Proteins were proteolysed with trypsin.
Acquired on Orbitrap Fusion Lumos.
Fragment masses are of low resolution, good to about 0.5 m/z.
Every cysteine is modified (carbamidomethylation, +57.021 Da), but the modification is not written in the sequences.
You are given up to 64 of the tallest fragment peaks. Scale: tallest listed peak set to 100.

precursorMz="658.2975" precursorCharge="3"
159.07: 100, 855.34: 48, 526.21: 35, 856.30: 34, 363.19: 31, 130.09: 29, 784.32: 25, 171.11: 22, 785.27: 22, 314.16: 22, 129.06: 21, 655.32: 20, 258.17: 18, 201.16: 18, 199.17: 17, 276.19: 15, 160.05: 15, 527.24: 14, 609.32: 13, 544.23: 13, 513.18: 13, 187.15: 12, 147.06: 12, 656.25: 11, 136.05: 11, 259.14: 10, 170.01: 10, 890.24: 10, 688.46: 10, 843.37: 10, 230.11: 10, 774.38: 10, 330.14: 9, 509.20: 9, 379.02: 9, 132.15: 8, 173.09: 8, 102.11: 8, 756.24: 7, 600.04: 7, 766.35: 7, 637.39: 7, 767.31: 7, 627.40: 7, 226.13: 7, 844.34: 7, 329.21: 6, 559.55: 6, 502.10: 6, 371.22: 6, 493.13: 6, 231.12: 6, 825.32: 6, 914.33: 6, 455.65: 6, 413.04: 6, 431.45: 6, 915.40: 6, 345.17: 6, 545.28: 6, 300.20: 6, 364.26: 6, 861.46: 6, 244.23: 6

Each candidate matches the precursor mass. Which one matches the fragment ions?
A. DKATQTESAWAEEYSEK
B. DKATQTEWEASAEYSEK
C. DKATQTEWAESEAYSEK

Answer: A
Series b and y, matched ions: 15 for A, 11 for B and 10 for C.

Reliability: high
Assigned peaks: 129.06 = y_1-H2O; 130.09 = y_1-NH3; 136.05 = Imm-Y; 147.06 = y_1; 159.07 = Imm-W; 226.13 = b_2-H2O; 244.23 = b_2; 258.17 = y_2-H2O; 276.19 = y_2; 345.17 = y_3-H2O; 363.19 = y_3; 364.26 = y_3 13C; 509.20 = y_4-NH3; 526.21 = y_4; 544.23 = b_5; 545.28 = b_5 13C; 655.32 = y_5; 656.25 = y_5 13C; 756.24 = b_7-H2O; 766.35 = y_6-H2O; 774.38 = b_7; 784.32 = y_6; 843.37 = b_8-H2O; 855.34 = y_7; 861.46 = b_8